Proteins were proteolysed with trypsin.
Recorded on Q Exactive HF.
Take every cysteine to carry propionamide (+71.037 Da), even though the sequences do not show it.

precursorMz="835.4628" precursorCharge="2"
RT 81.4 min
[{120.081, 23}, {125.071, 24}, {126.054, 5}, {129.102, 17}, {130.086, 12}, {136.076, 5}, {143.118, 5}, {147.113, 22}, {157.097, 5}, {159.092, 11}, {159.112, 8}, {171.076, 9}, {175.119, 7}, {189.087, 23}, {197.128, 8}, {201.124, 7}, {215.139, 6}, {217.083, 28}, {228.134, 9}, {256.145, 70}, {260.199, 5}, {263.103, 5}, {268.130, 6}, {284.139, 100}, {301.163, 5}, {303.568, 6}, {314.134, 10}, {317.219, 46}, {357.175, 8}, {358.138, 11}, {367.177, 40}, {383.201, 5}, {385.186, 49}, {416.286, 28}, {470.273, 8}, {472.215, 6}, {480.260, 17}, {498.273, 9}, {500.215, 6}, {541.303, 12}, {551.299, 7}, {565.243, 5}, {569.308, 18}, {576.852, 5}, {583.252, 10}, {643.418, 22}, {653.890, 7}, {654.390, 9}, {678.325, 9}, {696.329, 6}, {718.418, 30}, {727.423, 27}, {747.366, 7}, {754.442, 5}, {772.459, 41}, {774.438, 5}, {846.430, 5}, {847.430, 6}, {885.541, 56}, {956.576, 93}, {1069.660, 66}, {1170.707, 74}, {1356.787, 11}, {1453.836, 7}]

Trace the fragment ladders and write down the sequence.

Precursor record: m/z 835.4628 | charge 2+ | neutral mass 1668.911 Da.

y ladder, read from the C-terminal end, beginning with water plus a proton (19.018):
y1 147.113: +128.095 = K
y2 260.199: +113.086 = L/I
y3 317.219: +57.020 = G
y4 416.286: +99.067 = V
y6 643.418: +227.132 = maybe A + R, or L/I + N, or Q + V; order not shown
y7 772.459: +129.041 = E
y8 885.541: +113.082 = L/I
y9 956.576: +71.035 = A
y10 1069.660: +113.084 = L/I
y11 1170.707: +101.047 = T
y12 1356.787: +186.080 = W
y13 1453.836: +97.049 = P
End of the y ladder to MH+: 216.08 = maybe D + T, or E + S; order not shown

b series, N-terminal residue first, counted from a proton (1.007):
b2 217.083: +216.076 = maybe D + T, or E + S; order not shown
b3 314.134: +97.051 = P
b4 500.215: +186.081 = W

The steps fix (216.076 Da)PWTLALE(227.132 Da)VGLK, where a mass stands for residues that they leave open. Leu and Ile weigh the same, so both are written L.

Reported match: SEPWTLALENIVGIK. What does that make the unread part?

The gap of 216.076 is SE, calculated 216.075.
The gap of 227.132 is NI, calculated 227.127.
Calculated mass 1668.909 Da; observed 1668.911 Da.

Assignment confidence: confident
Fragment ions: {"129.102": "y1-H2O", "130.086": "y1-NH3", "147.113": "y1", "157.097": "internal VG", "159.092": "Imm-W", "189.087": "a2", "197.128": "internal TL-H2O", "215.139": "internal TL", "217.083": "b2", "228.134": "internal NI", "256.145": "internal PW-CO", "260.199": "y2", "284.139": "internal PW", "314.134": "b3", "317.219": "y3", "357.175": "internal LEN", "367.177": "internal PWT-H2O", "385.186": "internal PWT", "416.286": "y4", "470.273": "y9-NH3(2+)", "498.273": "internal PWTL", "500.215": "b4", "569.308": "internal PWTLA", "576.852": "y11-H2O(2+)", "583.252": "b5-H2O", "643.418": "y6", "696.329": "b6-H2O", "718.418": "y13-H2O(2+)", "727.423": "y13(2+)", "754.442": "y7-H2O", "772.459": "y7", "885.541": "y8", "956.576": "y9", "1069.660": "y10", "1170.707": "y11", "1356.787": "y12", "1453.836": "y13"}